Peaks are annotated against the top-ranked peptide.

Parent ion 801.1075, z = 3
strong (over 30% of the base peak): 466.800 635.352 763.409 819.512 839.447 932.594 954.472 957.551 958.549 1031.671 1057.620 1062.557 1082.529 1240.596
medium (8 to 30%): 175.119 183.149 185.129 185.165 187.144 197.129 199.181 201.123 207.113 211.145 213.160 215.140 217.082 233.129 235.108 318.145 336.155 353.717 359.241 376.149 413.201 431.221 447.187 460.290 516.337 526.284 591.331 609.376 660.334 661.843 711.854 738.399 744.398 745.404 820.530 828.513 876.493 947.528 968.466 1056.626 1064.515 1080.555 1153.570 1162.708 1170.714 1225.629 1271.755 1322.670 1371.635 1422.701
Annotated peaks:
y1 +R: 175.119
y3 +AI: 359.241
y4 +T: 460.290
y5 +M: 591.331
y6 +F: 738.399
y7 +T: 839.447
b5: 609.376
b6++ +P: 353.717
b7 +I: 819.512
b8 +I: 932.594
b8++: 466.800
b9 +V: 1031.671
b9++: 516.337
b10 +M: 1162.708
y9-NH3: 1064.515
Putative peptide: LRPELPIIVMSAQNTFMTAIR
Reliability: almost certain, 99%
Modifications: none; Formula: C107H181N29O29S2; Precursor error: -0.6 ppm

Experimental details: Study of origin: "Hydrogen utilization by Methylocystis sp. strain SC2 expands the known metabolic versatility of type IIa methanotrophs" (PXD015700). The sample material stems from Methylocystis hydrogenophila. Cell pellets lysed by sonication in 2% sodium deoxycholate with TCEP at 95 °C, alkylated with iodoacetamide, digested with LysC and trypsin, SDC removed with TFA, C18 desalted; label-free LC-MS/MS on Q Exactive. Conditions of this sample: strain: SC2; material: cells. Proteolytic enzyme: trypsin. What were the spectra measured on? Q Exactive.